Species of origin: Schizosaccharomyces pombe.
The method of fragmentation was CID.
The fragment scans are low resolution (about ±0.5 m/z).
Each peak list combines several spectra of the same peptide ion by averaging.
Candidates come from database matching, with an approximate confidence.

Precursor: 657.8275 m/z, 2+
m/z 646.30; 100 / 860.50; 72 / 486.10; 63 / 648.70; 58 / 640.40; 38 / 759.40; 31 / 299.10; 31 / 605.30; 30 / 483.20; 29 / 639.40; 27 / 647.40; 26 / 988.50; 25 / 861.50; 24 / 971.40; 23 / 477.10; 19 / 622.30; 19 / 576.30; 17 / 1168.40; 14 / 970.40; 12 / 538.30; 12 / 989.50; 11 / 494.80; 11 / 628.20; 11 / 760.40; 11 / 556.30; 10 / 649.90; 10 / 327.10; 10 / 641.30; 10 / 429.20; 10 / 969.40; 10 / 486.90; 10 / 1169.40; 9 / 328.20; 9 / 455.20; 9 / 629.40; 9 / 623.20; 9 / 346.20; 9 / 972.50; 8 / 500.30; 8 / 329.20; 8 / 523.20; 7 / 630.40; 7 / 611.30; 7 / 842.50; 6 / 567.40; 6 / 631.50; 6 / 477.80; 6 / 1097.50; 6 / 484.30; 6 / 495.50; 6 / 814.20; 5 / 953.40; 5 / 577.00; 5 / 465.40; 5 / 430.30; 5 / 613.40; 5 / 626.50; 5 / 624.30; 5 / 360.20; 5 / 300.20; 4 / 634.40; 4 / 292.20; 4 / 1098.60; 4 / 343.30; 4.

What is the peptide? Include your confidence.
1) YYQTIYHQAK [high]

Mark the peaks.
a(2) 299.10
b(2) 327.10
y(3) 346.20
b(3) 455.20
y(4) 483.20
y(4) M+1 484.30
y(8)++ 494.80
b(4)-H2O 538.30
b(4) 556.30
y(5) 646.30
y(5) M+1 647.40
parent-H2O++ 648.70
y(6) 759.40
y(6) M+1 760.40
y(7)-H2O 842.50
y(7) 860.50
y(7) M+1 861.50
b(7) 969.40
y(8) 988.50
y(8) M+1 989.50
b(8) 1097.50
b(8) M+1 1098.60
b(9) 1168.40
b(9) M+1 1169.40

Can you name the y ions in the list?
y3, y4, y5, y6, y7 and y8.

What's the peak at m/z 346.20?
m/z 346.20: y(3), the last 3 residues (QAK), charge 1+.

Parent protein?
Elongation factor 1-gamma (tef3, P40921), residues 188 to 197.